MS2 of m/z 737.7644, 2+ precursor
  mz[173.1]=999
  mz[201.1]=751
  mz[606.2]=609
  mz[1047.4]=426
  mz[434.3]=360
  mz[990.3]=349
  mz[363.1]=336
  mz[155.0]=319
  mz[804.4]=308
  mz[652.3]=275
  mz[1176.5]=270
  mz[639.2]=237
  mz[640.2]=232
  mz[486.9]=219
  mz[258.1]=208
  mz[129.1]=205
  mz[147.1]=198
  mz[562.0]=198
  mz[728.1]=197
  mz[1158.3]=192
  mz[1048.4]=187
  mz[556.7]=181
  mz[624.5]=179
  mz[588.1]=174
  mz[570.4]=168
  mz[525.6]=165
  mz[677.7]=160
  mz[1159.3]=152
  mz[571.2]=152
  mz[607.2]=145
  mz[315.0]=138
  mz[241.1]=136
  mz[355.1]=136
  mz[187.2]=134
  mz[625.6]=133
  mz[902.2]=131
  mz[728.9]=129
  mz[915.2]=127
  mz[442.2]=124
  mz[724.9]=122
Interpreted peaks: 173.1: a2; 201.1: b2; 606.2: y6; 1047.4: y11-H3PO4; 434.3: y4; 990.3: y10-H3PO4; 363.1: y3; 804.4: y8-H3PO4; 1176.5: y12-H3PO4; 258.1: y2-H2O; 129.1: y1-H2O; 147.1: y1; 1048.4: y11-H3PO4 M+1; 607.2: y6 M+1; 902.2: y8
What it could be:
1. AEEGGES[+79.9663]EGDASEK (prob. 0.99)
Formula: C53H84N15O32P
Bonds covered: 6 of 13
From protein: 17S U2 SnRNP complex component HTATSF1 (Htatsf1, Q8BGC0)
Position in protein: 435-448
Order taken from the database: A1-E2, E3-E6, S7-E8, G9-D10, S12-E13

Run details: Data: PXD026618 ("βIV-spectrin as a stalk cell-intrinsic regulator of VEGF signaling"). Organism(s): Mus musculus. The study asks how the cytoskeletal protein betaIV-spectrin regulates sprouting angiogenesis and VEGF receptor 2 signaling. Proteomes and phosphoproteomes of control and betaIV-spectrin knockdown (shRNA) mouse embryonic endothelial cells were compared by label-free LC-MS/MS. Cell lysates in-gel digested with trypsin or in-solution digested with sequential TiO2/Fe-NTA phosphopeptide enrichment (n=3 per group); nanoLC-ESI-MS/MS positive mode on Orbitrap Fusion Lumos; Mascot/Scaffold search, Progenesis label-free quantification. The mass spectrometer used for acquisition was Orbitrap Fusion Lumos. Fragment masses are of low resolution, good to about 0.5 m/z.